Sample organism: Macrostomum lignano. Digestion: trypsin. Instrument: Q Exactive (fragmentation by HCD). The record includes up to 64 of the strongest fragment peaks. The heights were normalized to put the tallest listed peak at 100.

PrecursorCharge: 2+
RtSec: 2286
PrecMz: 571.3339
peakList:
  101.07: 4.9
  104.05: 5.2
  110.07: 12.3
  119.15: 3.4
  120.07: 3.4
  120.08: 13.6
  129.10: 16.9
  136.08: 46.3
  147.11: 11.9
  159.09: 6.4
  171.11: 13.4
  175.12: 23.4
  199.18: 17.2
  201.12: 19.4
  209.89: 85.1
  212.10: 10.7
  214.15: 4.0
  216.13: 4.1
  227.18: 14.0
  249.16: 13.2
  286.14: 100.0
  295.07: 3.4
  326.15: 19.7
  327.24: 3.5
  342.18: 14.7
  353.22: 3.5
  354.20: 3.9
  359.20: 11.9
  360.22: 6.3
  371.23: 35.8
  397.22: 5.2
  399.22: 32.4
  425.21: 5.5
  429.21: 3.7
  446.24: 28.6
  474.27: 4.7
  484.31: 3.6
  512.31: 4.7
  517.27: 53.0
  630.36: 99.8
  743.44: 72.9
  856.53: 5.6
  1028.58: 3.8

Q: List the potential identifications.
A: LGDIIIASPSR
Certainty: 0.99

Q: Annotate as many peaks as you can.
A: b3 = 286.14; y6 = 630.36; y7 = 743.44; y5 = 517.27; a4 = 371.23; b4 = 399.22; y4 = 446.24; y1 = 175.12; II-CO internal = 199.18; y3-NH3 = 342.18; II internal = 227.18; b2 = 171.11; y3 = 359.20; y8 = 856.53; b5 = 512.31; y10 = 1028.58; y4-NH3 = 429.21; a5 = 484.31

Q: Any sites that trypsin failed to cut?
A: Zero missed sites.

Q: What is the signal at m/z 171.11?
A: The ion at m/z 171.11 is b2, corresponding to the first 2 residues (LG), charge 1+.

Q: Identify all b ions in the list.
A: b2, b3, b4 and b5.